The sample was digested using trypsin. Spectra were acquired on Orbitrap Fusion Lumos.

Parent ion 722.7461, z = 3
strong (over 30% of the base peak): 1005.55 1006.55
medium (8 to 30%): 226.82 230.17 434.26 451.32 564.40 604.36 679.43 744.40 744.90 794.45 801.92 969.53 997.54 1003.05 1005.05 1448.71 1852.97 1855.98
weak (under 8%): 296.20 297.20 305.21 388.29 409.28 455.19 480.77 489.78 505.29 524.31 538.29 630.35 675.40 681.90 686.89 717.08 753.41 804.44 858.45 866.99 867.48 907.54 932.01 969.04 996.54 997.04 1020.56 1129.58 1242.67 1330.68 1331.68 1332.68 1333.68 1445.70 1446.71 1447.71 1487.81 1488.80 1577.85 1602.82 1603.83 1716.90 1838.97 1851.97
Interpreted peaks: 451.32 [y1]; 564.40 [y2]; 679.43 [y3]; 794.45 [y4]; 907.54 [y5]; 681.90 [y9++]; 866.99 [y13++]; 434.26 [b1]; 505.29 [b2]; 604.36 [b3]; 675.40 [b4]; 804.44 [b5]; 480.77 [b6++]; 538.29 [b7++]; 630.35 [b9++]; 686.89 [b10++]; 1487.81 [b11]; 744.40 [b11++]; 1602.82 [b12]; 801.92 [b12++]; 858.45 [b13++]; 1129.58 [b8-NH3]; 1242.67 [b9-NH3]; 717.08 [prec-NH3+++]; 305.21 [tag ion]; 744.90 [b11++ M+1]; 1603.83 [b12 M+1]
Proposed peptides:
1. (+304.21)-EAVAERDAIIDDLK(+304.21) 99%
PTMs: a TMTpro tag on the N-terminus and a TMTpro tag on K14; Monoisotopic mass: 2165.2189 Da; Precursor error: -1.1 ppm; Share of listed intensity explained: 38%; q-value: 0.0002; Measured neutral mass: 2165.216 Da; Stretches of unproven order: A8-I9